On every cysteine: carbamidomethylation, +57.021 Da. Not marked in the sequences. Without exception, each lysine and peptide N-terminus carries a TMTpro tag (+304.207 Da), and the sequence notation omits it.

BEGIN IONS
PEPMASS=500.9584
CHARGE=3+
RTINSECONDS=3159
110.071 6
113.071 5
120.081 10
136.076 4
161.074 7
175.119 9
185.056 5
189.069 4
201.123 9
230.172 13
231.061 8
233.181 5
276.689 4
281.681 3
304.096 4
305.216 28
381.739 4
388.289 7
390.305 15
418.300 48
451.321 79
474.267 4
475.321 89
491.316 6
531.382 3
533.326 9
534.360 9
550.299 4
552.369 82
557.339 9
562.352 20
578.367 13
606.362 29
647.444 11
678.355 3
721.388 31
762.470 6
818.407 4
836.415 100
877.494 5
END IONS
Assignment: LGMDDLTK
Est. probability: 0.99
Close rivals: none in contention
Mods: only the fixed ones; Theoretical neutral mass: 1499.8515 Da; Mass error: +1.3 ppm; Share of listed intensity explained: 81%; Backbone bonds with an ion: 7 of 7; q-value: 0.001; Protein: Sister chromatid cohesion protein PDS5 homolog B (PDS5B, Q9NTI5); Position in protein: 1229-1236; Species: Homo sapiens; Measured neutral mass: 1499.853 Da
Labelled peaks:
451.321  y1
552.369  y2
276.689  y2++
418.300  b1
475.321  b2
606.362  b3
721.388  b4
836.415  b5
534.360  y2-H2O
647.444  y3-H2O
762.470  y4-H2O
381.739  y4-H2O++
877.494  y5-H2O
818.407  b5-H2O
390.305  a1
578.367  a3
161.074  internal-GM-CO
189.069  internal-GM
231.061  internal-DD
304.096  internal-GMD
305.216  intact tag

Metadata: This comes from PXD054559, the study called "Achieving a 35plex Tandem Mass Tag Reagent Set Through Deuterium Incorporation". The sample was obtained from Homo sapiens. Experimental condition: material: cells. enzyme=trypsin. Precursors were fragmented using HCD.